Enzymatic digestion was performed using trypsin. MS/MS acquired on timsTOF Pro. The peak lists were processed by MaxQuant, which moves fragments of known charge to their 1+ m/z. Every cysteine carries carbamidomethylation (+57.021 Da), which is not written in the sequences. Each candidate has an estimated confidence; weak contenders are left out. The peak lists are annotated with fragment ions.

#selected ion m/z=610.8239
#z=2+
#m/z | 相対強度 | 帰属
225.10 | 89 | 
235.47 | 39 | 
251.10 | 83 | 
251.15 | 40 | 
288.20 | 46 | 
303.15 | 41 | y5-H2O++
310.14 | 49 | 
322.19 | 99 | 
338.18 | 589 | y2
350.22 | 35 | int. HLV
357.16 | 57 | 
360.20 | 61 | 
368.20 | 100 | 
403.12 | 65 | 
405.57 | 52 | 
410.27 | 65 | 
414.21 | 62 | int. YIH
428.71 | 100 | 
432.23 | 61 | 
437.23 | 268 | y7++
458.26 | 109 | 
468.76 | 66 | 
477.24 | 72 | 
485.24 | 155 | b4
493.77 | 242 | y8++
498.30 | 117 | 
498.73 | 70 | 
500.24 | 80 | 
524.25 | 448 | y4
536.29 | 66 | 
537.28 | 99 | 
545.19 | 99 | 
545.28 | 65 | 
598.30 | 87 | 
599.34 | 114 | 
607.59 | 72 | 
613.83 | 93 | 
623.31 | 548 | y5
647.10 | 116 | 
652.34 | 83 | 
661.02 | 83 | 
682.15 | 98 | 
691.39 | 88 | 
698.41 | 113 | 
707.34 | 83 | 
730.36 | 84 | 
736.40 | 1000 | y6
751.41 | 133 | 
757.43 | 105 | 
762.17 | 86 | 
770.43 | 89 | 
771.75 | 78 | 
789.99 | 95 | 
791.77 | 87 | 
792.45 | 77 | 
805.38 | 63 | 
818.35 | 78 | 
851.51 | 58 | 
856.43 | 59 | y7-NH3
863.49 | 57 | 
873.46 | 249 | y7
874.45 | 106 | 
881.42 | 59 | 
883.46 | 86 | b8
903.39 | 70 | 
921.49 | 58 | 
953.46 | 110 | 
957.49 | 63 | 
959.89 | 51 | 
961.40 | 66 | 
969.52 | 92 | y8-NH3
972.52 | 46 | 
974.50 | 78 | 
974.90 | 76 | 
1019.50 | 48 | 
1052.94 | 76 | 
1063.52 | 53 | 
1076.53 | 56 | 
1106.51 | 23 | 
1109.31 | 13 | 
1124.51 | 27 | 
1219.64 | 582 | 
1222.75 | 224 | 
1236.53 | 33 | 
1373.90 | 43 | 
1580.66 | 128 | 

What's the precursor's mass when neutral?
Taking the proton mass 1.00728 off the m/z and then multiplying by 2 gives 1219.633 Da.

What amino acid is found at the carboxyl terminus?
Arginine, R.

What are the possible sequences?
- AYIHLVADYR (0.99)

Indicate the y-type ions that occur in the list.
y2, y4, y5, y6, y7 and y8.

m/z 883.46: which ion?
It is b8 at m/z 883.46: the first 8 residues (AYIHLVAD), charge 1+.